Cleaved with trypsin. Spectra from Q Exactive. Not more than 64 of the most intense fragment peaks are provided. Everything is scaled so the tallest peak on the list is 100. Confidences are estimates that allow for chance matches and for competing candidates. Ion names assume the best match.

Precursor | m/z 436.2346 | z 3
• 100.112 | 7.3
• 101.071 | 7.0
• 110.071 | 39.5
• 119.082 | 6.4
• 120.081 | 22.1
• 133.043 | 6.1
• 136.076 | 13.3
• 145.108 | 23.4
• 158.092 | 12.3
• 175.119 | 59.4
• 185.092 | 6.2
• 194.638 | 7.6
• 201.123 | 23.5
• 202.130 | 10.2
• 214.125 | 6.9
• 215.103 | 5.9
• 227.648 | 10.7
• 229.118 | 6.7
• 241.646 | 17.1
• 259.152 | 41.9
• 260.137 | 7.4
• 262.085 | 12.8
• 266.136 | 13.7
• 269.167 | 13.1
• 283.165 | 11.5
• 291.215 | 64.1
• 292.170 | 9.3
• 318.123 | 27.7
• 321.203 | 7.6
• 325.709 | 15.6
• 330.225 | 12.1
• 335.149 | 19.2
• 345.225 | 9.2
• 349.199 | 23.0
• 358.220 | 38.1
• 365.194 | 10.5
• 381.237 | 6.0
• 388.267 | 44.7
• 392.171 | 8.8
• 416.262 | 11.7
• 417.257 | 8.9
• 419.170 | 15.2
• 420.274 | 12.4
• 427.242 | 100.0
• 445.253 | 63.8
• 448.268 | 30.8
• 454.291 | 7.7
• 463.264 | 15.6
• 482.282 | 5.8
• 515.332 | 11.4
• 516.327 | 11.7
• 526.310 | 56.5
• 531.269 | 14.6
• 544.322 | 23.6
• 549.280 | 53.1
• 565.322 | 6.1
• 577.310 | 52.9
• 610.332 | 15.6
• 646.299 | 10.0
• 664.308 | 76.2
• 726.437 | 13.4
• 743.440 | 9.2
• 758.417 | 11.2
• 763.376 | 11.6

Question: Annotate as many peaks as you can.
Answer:
ion	m/z
y1	175.119
y2	335.149
y4	549.280
y5	664.308
y6	763.376
b1	259.152
b2	358.220
b3	445.253
b4	544.322
b6	758.417
y1-NH3	158.092
y2-NH3	318.123
y3-NH3	419.170
y4-H2O	531.269
y4-H2O²⁺	266.136
y5-H2O	646.299
b3-H2O	427.242
b4-H2O	526.310
a2	330.225
a3	417.257
a4	516.327
int(DL-CO)	201.123
int(VD)	215.103
int(DL)	229.118
int(TC[Carbamidomethyl])	262.085
immonium C(cam)	133.043
whole tag	145.108

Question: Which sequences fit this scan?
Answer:
#1 [iTRAQ4plex]-NVSVVDLTC[Carbamidomethyl]R, 0.99

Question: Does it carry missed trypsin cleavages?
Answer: No site was missed.